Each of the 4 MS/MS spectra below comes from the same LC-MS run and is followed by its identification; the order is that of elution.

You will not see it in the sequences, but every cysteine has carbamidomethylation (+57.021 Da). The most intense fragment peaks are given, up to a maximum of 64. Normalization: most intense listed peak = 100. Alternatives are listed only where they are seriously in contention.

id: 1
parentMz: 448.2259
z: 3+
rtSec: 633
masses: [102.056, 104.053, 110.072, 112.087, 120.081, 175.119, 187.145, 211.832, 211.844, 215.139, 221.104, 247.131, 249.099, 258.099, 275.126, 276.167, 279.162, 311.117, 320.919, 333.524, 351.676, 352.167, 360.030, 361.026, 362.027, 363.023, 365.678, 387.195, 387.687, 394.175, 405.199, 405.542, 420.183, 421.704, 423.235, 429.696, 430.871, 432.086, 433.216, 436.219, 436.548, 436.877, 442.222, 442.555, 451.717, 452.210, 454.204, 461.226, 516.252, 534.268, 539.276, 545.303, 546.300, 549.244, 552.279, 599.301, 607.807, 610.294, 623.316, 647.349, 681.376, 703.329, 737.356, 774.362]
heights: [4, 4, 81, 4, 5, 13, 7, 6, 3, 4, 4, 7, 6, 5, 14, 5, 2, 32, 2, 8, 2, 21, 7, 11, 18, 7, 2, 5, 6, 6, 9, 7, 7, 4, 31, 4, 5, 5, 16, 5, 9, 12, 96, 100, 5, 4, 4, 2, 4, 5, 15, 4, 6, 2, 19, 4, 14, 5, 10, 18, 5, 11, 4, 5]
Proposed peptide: QHRPSNAEFTR (prob. 0.99)
Modified residues: none; Molecular formula: C56H87N21O18; Precursor error: +1.5 ppm; Protein match: Protein SLX4IP (SLX4IP, Q5VYV7); Position in protein: 62-72; Taxon: Homo sapiens; Stretches of unproven order: P4-S5
Assigned peaks: imm E at 102.056; imm H at 110.072; imm R-NH3 at 112.087; imm F at 120.081; y1 at 175.119; b2-NH3 at 249.099; y2 at 276.167; b6-H2O^2+ at 351.676; b6-NH3^2+ at 352.167; b7-H2O^2+ at 387.195; b7-NH3^2+ at 387.687; b3-NH3 at 405.199; y10^3+ at 405.542; y3 at 423.235; precursor-H2O^3+ at 442.222; precursor-NH3^3+ at 442.555; b8-H2O^2+ at 451.717; b8-NH3^2+ at 452.210; y8^2+ at 461.226; y4-H2O at 534.268; y9^2+ at 539.276; y4 at 552.279; y10^2+ at 607.807; y5 at 623.316; b6-NH3 at 703.329; y6 at 737.356; b7-NH3 at 774.362

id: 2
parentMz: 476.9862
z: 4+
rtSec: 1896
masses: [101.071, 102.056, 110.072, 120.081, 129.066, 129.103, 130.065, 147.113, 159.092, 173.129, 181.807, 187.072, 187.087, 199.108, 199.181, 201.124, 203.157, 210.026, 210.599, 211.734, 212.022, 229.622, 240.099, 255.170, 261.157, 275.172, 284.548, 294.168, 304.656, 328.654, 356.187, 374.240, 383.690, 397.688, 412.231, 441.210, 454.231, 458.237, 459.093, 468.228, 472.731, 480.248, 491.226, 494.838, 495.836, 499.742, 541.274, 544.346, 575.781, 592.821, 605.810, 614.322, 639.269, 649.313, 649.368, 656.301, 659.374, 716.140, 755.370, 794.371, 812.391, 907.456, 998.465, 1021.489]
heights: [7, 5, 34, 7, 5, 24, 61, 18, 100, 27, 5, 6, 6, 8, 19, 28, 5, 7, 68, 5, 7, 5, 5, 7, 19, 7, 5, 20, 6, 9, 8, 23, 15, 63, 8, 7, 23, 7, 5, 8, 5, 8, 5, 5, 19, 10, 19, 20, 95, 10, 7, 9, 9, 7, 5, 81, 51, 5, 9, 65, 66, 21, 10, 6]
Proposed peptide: RHWQGEIWGVDEHQK (prob. 0.99)
Modified residues: none; Molecular formula: C85H121N27O24; Precursor error: +4.1 ppm; Protein match: Zinc finger protein 569 (ZNF569, Q5MCW4); Position in protein: 76-90; Taxon: Homo sapiens; Stretches of unproven order: R1-H2, G5-E6
Assigned peaks: imm Q at 101.071; imm E at 102.056; imm H at 110.072; y1-H2O at 129.103; y1 at 147.113; imm W at 159.092; internal GE at 187.072; y2 at 275.172; b2 at 294.168; b4^2+ at 304.656; y5^2+ at 328.654; b6^2+ at 397.688; y3 at 412.231; b7^2+ at 454.231; precursor-NH3^4+ at 472.731; b3 at 480.248; y8-NH3^2+ at 491.226; y8^2+ at 499.742; y4 at 541.274; b9^2+ at 575.781; y5-NH3 at 639.269; y11^2+ at 649.313; y5 at 656.301; y6 at 755.370; b6 at 794.371; y7 at 812.391; b7 at 907.456; y8 at 998.465

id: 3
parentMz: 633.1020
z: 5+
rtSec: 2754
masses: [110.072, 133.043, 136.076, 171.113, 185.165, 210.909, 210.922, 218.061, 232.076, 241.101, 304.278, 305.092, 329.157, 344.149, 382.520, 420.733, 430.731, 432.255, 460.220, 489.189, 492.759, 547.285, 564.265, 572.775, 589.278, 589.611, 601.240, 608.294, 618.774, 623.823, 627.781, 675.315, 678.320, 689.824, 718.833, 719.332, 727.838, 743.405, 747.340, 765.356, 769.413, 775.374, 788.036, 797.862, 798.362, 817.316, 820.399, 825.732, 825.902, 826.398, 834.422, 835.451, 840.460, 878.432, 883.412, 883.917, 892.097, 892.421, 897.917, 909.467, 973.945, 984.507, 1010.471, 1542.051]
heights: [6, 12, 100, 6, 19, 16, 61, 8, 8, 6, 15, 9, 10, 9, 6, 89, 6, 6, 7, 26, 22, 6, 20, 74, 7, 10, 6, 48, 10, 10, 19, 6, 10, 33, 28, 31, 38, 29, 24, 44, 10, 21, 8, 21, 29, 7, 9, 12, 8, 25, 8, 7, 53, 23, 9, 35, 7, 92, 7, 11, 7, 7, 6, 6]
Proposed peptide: RGDCPTLDTHTLSLTDYACGSPPVDREK (prob. 0.99)
Modified residues: only the fixed ones; Molecular formula: C131H209N39O48S2; Precursor error: +5.8 ppm; Protein match: Homeobox protein Hox-A9 (HOXA9, P31269); Position in protein: 141-168; Taxon: Homo sapiens; Stretches of unproven order: R1-D3, P5-T6, D8-T11, G20-S21, P23-V24, R26-K28
Assigned peaks: imm H at 110.072; imm C(cam) at 133.043; imm Y at 136.076; internal CG at 218.061; internal AC at 232.076; internal CGS at 305.092; b3 at 329.157; b6^2+ at 344.149; y7^2+ at 420.733; y3 at 432.255; y12^3+ at 460.220; b4 at 489.189; y9^2+ at 492.759; y4 at 547.285; y10-NH3^2+ at 564.265; y10^2+ at 572.775; y11^2+ at 608.294; b11-H2O^2+ at 618.774; b11^2+ at 627.781; b12-H2O^2+ at 675.315; y12^2+ at 689.824; b13-H2O^2+ at 718.833; b13-NH3^2+ at 719.332; b13^2+ at 727.838; y6 at 743.405; y13^2+ at 747.340; b14-H2O^2+ at 775.374; y21^3+ at 788.036; y14^2+ at 797.862; y14^2+ M+1 at 798.362; y22^3+ at 825.732; b15-H2O^2+ at 825.902; b15-NH3^2+ at 826.398; y7 at 840.460; b16-H2O^2+ at 883.412; b16^2+ at 892.421; y16^2+ at 897.917; b17^2+ at 973.945; y9 at 984.507

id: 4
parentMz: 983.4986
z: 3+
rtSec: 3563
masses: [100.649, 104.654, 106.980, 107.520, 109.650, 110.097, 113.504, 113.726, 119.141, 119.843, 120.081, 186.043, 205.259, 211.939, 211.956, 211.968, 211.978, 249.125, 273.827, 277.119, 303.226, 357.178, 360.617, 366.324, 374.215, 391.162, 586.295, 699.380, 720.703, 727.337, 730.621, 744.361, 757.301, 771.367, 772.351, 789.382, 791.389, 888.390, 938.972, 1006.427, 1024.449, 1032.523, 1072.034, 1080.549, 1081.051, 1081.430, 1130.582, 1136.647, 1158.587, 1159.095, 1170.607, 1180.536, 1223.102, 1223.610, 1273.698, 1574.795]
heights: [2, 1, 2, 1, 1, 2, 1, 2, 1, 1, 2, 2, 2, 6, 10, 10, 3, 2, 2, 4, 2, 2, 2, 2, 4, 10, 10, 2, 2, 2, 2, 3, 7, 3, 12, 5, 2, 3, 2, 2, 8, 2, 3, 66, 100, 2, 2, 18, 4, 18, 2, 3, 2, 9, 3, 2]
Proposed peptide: FENLEGVPSVCSENIHPQVLLPDQAR (prob. 0.90)
Modified residues: only the fixed ones; Molecular formula: C128H202N36O42S; Precursor error: +8.2 ppm; Protein match: Zinc finger protein 263 (ZNF263, O14978); Position in protein: 300-325; Taxon: Homo sapiens; Stretches of unproven order: F1-E2, L4-E5, G6-V7, P8-V10, C11-I15, P17-L20, P22-D23, Q24-R26
Assigned peaks: imm F at 120.081; a2 at 249.125; b2 at 277.119; internal ENL at 357.178; y3 at 374.215; b3 at 391.162; y5 at 586.295; y6 at 699.380; b7-H2O at 771.367; b7-NH3 at 772.351; b7 at 789.382; y16^2+ at 938.972; y19-NH3^2+ at 1072.034; y19^2+ at 1080.549; y19^2+ M+1 at 1081.051; y10 at 1136.647; y21^2+ at 1158.587; y11 at 1273.698

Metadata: The sample was sourced from Homo sapiens. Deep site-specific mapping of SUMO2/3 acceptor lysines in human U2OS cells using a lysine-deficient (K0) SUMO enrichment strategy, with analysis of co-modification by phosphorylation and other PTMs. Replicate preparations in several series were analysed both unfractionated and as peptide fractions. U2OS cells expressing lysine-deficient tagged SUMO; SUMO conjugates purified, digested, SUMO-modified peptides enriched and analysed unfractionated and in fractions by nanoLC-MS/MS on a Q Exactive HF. The sample: strain: U2OS; material: cells; method: Q Exactive HF; fraction: F4. The proteins were cleaved with trypsin. Fragmentation mode: HCD.